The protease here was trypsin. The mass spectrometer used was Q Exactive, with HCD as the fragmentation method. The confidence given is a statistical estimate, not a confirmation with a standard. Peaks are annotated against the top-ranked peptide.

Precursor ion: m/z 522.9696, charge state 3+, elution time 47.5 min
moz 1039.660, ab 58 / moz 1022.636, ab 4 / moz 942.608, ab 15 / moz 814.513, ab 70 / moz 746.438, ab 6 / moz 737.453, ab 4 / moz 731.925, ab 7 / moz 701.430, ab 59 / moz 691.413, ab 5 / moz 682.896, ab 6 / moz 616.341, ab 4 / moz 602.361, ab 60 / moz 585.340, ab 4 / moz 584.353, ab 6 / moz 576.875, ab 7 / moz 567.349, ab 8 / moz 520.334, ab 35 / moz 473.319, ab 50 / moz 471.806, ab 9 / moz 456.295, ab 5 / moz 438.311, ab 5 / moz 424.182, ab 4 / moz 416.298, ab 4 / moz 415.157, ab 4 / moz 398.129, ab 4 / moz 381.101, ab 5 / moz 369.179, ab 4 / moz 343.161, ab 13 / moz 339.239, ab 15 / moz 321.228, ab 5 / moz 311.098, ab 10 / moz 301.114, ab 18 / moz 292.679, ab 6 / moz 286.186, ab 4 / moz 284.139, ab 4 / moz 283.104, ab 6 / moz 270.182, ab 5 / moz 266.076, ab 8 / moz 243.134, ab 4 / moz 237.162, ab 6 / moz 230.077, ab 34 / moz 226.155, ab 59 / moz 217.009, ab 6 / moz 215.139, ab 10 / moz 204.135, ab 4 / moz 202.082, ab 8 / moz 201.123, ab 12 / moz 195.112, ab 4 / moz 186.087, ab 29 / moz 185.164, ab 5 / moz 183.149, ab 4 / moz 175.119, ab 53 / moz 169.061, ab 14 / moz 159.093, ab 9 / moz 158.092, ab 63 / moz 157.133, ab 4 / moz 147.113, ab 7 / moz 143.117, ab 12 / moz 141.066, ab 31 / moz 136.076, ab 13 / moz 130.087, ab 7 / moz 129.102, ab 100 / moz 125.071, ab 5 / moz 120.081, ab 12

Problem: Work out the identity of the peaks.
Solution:
y1 +R 175.119
y3 +LK 416.298
y4 +G 473.319
y4^2+ 237.162
y5 +E 602.361
y6 +V 701.430
y7 +L 814.513
y8 +K 942.608
y8^2+ 471.806
y9 +P 1039.660
y9^2+ 520.334
y10^2+ +L 576.875
y12^2+ +ND 691.413
b2 +NA 186.087
b4 +ND 415.157
y2-NH3 286.186
y4-NH3 456.295
y5-H2O 584.353
y5-NH3 585.340
y5-H2O^2+ 292.679
y9-NH3 1022.636
y12-NH3^2+ 682.896
b2-NH3 169.061
b3-NH3 283.104
b4-NH3 398.129
a2 158.092
int. ND-CO 202.082
int. PK 226.155
int. ND 230.077
int. AND 301.114
int. LPK 339.239
int. NDL 343.161
int. PKLVE 567.349

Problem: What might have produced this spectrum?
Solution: NANDLPKLVEGLKR [0.99]